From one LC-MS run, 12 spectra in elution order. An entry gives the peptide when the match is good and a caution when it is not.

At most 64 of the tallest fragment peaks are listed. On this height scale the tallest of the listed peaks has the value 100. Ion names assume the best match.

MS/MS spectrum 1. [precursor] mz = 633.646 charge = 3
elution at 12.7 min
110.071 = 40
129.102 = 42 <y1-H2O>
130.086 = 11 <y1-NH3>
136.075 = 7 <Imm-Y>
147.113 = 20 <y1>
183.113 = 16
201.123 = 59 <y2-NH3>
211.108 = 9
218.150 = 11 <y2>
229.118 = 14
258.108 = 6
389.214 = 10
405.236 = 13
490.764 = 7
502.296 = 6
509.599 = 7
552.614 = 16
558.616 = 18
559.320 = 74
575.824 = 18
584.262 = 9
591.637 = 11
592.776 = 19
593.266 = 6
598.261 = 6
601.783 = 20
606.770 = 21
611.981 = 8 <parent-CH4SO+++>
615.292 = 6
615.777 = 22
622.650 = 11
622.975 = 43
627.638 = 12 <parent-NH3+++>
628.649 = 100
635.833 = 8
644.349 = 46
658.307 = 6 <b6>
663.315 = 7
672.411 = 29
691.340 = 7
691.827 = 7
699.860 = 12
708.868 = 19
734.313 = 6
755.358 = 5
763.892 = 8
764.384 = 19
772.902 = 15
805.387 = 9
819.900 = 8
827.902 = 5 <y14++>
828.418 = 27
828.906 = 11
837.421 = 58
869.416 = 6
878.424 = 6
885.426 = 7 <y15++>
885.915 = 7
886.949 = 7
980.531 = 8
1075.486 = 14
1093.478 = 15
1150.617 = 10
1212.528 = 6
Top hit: KDVDEAYM[Oxidation]NKVELEAK via the M+1 peak
Assignment confidence: 65%
Neutral mass: 1897.916 Da (M+1 peak)

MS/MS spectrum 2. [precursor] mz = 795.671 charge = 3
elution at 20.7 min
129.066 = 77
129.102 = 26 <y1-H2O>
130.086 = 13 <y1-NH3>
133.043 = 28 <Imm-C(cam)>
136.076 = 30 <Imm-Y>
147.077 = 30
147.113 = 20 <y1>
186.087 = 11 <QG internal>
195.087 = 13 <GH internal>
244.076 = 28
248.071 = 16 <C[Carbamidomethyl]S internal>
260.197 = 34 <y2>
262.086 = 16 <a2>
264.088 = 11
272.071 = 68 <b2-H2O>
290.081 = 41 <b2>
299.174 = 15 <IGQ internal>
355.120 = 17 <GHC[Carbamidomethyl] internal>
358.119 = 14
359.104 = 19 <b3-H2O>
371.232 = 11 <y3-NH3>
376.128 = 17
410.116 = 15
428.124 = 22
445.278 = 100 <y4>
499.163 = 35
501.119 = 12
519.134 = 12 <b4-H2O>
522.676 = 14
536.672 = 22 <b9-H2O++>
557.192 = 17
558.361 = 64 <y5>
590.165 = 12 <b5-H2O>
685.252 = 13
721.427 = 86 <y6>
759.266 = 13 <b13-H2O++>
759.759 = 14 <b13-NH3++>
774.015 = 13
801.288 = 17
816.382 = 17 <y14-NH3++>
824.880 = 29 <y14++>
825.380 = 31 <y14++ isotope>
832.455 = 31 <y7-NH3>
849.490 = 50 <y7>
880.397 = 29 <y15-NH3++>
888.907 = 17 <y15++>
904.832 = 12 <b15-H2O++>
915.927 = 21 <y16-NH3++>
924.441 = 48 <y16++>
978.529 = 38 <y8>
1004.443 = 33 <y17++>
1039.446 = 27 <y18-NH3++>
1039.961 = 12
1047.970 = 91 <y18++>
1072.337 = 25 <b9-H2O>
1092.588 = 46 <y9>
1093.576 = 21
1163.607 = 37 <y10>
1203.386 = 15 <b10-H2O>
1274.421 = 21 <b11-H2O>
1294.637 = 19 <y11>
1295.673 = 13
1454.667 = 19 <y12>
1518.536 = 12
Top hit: EC[Carbamidomethyl]SC[Carbamidomethyl]AQGHC[Carbamidomethyl]MANEQYIGQLK via the M+1 peak
Assignment confidence: 99%
Neutral mass: 2383.991 Da (M+1 peak)

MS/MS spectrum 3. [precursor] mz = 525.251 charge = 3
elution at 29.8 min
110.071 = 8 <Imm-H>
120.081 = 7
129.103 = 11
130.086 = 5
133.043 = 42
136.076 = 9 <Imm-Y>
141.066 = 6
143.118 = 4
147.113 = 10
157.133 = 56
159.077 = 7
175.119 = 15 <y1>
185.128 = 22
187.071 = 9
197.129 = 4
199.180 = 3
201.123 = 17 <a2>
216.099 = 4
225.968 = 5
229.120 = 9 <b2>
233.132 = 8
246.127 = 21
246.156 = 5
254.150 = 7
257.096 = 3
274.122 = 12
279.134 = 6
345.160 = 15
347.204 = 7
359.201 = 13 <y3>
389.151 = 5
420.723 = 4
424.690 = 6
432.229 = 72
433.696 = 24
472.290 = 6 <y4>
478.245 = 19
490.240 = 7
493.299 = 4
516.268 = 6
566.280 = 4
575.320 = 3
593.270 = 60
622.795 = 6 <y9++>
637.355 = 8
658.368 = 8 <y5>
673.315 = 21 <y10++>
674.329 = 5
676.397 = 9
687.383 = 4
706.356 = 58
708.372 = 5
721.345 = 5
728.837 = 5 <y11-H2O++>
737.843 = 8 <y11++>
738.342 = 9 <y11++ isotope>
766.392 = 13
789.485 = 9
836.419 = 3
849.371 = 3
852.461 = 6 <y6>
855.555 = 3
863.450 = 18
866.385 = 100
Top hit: VETNYDH[Carbamidomethyl]WLPSR
Assignment confidence: 40%
Neutral mass: 1572.731 Da

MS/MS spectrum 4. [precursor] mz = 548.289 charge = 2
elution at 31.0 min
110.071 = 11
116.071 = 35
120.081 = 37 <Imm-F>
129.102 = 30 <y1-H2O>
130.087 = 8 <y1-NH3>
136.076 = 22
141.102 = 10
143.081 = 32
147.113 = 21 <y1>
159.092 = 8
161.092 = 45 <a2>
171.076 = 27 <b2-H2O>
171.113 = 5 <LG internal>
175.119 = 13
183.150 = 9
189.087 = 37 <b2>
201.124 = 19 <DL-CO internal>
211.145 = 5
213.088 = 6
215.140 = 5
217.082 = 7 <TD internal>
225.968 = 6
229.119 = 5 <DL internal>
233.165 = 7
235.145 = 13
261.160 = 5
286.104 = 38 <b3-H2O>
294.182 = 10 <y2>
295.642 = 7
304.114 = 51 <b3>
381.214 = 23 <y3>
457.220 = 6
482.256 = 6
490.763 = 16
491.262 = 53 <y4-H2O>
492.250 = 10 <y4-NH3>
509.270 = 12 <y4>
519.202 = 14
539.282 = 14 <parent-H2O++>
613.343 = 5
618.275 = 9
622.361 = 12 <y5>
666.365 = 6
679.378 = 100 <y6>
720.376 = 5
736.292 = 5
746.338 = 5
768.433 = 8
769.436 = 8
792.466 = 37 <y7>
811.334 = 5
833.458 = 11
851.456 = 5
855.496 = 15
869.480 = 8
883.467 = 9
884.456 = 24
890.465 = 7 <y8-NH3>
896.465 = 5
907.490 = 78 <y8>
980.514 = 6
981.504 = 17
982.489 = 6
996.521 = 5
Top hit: STDLGLQSFK
Assignment confidence: 99%
Neutral mass: 1094.563 Da
Cleavage: one end was not made by the enzyme

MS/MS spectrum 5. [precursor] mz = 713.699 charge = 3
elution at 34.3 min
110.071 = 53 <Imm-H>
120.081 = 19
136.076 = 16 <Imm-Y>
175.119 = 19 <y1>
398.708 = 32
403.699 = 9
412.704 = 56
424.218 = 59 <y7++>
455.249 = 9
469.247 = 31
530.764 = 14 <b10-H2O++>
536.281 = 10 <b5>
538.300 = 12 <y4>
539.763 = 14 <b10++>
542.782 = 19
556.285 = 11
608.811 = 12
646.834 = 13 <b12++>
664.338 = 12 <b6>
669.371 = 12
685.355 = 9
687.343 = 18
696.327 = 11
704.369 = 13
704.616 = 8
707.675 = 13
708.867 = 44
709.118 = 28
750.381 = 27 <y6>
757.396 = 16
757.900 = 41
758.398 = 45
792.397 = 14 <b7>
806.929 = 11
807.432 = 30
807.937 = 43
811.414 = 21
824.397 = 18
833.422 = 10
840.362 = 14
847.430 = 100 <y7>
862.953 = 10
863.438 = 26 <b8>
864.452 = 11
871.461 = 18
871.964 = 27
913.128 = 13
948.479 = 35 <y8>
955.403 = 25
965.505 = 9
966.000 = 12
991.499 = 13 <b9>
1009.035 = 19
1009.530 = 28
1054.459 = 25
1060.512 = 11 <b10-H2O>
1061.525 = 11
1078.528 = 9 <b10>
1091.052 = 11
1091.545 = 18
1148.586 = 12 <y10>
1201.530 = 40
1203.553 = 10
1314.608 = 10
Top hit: ALDHVQQAQSLTPPDYSLR
Assignment confidence: 99%
Neutral mass: 2138.075 Da
Cleavage: one end was not made by the enzyme

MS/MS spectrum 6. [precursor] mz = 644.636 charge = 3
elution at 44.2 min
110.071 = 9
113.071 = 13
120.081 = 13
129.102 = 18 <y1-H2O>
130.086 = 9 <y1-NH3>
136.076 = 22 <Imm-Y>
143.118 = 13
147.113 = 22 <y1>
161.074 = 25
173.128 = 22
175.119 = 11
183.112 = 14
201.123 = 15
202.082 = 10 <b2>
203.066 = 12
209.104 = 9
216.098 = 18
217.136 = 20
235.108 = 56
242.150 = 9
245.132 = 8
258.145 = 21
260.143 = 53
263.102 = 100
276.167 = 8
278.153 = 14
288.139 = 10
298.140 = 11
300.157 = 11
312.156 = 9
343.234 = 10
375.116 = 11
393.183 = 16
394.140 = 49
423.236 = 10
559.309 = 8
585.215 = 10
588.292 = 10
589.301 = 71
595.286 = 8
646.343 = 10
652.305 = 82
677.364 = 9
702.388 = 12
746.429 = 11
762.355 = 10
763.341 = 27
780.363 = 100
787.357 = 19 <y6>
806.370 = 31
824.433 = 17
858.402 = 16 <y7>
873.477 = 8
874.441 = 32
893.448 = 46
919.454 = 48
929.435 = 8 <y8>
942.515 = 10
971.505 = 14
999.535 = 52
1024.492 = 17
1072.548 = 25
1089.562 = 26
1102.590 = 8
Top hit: SNEEILAMNAAYQDAYK via the M+1 peak
Assignment confidence: 70%
Neutral mass: 1930.886 Da (M+1 peak)

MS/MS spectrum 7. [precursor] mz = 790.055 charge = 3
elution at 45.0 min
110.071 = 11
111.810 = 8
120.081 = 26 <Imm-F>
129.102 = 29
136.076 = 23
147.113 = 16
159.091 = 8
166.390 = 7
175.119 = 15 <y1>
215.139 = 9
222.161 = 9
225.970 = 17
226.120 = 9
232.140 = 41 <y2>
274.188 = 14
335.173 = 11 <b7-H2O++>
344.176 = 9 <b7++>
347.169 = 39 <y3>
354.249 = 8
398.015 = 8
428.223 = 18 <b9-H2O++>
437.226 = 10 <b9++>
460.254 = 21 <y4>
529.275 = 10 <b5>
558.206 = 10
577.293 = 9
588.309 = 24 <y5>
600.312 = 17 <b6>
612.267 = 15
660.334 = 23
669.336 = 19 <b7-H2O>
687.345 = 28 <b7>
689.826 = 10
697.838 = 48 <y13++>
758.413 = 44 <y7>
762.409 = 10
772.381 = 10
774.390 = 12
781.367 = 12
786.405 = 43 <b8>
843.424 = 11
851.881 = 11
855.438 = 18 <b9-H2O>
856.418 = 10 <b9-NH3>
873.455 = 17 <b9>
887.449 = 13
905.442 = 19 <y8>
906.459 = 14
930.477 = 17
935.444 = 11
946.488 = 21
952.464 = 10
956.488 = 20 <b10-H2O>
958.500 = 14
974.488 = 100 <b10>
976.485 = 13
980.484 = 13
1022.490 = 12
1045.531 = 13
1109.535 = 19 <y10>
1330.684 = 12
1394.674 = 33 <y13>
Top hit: RDGISASVSTPSTGFM[Oxidation]GLQLN[Deamidated]GR
Assignment confidence: 99%
Neutral mass: 2367.143 Da

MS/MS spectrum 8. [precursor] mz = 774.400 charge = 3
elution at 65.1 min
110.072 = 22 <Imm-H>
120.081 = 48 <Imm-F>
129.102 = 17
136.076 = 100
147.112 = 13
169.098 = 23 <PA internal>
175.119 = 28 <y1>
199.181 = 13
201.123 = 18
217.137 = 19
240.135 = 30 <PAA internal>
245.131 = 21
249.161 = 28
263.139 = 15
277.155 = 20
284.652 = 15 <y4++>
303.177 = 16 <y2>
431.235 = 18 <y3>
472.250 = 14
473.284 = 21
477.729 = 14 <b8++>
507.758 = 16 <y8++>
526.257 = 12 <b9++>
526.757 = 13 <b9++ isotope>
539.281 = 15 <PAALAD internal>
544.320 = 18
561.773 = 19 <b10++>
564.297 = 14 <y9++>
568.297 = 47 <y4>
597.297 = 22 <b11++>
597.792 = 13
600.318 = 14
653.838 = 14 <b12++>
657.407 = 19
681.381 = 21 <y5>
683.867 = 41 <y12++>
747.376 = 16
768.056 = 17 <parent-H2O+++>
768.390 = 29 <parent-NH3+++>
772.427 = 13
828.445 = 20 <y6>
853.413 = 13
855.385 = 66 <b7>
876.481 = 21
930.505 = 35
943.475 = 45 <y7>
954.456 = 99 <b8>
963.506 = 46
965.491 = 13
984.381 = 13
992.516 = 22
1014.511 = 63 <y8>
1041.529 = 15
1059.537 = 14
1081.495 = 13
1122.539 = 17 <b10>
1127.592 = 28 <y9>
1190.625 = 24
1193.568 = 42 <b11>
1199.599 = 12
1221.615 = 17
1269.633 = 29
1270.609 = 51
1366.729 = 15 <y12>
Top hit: ERPEDLDVPAALADFIHQQR via the M+1 peak
Assignment confidence: 99%
Neutral mass: 2320.178 Da (M+1 peak)

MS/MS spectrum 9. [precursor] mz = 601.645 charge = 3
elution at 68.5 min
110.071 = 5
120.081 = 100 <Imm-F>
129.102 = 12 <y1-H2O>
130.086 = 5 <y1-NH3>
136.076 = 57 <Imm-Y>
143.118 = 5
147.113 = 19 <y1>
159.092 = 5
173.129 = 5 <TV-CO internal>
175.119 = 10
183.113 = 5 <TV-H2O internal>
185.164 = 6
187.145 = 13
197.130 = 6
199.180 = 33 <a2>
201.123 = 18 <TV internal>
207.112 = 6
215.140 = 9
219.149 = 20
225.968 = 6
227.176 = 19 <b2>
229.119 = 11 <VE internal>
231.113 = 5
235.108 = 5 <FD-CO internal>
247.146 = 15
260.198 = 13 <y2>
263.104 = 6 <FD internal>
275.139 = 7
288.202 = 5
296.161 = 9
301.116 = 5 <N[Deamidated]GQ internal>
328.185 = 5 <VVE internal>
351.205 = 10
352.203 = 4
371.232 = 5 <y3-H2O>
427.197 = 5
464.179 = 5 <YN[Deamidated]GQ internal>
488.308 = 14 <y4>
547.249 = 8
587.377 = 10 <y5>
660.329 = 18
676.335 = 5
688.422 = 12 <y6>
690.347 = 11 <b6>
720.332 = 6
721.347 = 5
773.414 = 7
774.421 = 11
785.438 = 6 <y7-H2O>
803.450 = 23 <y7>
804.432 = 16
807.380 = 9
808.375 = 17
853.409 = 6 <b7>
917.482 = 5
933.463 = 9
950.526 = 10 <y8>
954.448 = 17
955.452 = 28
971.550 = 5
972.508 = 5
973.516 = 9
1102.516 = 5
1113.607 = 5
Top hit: LLYN[Deamidated]GQYFDTVVELK
Assignment confidence: 85%
Neutral mass: 1801.913 Da

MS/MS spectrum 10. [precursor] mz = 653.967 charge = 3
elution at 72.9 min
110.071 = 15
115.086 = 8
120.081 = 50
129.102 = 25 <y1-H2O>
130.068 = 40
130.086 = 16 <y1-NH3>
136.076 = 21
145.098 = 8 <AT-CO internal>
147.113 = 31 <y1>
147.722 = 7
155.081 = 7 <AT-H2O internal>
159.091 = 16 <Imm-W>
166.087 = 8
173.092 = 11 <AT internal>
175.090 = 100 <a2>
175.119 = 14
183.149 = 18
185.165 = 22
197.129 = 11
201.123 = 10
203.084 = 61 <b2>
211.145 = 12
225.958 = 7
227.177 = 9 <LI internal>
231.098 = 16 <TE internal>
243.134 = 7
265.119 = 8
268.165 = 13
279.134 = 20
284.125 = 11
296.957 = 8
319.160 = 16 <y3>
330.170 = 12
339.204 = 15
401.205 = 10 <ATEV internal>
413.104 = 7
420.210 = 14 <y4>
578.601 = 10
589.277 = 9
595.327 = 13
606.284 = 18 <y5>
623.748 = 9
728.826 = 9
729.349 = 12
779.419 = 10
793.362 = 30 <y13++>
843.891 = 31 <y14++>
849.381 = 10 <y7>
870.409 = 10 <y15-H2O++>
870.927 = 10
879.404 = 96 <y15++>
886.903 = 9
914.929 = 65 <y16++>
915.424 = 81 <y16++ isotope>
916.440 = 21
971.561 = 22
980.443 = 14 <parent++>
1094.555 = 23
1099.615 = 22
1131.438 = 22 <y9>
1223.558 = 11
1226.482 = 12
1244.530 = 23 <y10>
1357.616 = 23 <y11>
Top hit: MAATEVLIEMQDWTGDK with a sodium ion in place of a proton (+21.982 Da); the site is not settled
Assignment confidence: 90%
Neutral mass: 1958.879 Da

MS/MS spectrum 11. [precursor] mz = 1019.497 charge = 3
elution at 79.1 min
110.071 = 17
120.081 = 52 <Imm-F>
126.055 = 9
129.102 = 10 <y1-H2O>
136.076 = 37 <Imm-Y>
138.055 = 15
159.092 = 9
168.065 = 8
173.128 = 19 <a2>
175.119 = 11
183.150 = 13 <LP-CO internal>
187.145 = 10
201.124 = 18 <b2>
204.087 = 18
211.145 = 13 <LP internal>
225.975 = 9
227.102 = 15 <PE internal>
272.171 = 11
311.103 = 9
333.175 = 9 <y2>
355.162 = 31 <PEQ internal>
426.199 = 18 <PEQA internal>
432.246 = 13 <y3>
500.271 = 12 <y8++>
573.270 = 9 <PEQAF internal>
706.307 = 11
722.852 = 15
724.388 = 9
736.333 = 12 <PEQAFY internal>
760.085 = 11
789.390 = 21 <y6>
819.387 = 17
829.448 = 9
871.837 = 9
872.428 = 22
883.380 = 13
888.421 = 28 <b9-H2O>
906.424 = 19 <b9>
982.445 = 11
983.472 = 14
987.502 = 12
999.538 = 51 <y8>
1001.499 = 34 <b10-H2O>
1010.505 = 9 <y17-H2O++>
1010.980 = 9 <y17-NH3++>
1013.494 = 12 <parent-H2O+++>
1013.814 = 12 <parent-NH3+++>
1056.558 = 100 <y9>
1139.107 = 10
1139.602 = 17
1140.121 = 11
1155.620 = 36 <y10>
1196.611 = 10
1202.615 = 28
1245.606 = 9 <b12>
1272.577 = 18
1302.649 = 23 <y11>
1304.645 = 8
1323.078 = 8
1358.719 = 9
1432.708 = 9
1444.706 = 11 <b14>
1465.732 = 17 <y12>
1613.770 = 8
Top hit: SILGGEYDALPEQAFYM[Oxidation]VGPIEEVVE[Carbamidomethyl]K
Assignment confidence: 40%
Neutral mass: 3055.469 Da

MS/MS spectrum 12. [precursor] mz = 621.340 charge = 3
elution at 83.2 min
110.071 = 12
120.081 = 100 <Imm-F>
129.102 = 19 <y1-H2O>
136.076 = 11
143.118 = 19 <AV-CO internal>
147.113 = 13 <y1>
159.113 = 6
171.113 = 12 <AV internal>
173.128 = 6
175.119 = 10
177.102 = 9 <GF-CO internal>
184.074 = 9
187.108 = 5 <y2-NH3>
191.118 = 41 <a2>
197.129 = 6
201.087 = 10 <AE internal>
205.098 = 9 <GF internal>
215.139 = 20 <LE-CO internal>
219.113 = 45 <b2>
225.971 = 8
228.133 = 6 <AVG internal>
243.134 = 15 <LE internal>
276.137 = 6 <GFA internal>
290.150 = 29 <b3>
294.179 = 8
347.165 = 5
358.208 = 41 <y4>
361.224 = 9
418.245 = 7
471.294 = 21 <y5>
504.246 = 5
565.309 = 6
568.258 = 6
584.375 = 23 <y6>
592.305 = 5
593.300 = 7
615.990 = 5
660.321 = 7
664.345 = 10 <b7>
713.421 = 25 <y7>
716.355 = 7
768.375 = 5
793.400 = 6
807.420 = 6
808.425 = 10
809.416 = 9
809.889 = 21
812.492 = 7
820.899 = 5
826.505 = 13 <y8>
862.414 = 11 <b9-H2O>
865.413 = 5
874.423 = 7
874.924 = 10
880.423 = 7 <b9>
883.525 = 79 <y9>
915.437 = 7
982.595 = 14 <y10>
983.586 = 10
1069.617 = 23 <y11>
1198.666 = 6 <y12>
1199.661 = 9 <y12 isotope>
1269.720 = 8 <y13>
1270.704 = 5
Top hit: FAAVGFAESVGLELLAT[Dehydrated]GK
Assignment confidence: 85%
Neutral mass: 1860.998 Da

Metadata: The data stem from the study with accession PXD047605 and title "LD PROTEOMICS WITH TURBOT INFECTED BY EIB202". Source species: Scophthalmus maximus. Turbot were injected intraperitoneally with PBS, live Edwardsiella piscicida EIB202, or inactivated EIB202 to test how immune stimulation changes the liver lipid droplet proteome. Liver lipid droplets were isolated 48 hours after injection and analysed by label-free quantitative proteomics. Recorded for this sample: material: liver lipid droplets; time: 48 hours post-injection; treatment: PBS injection (control). The protease here was trypsin. Recorded with HCD fragmentation (instrument: Q Exactive HF).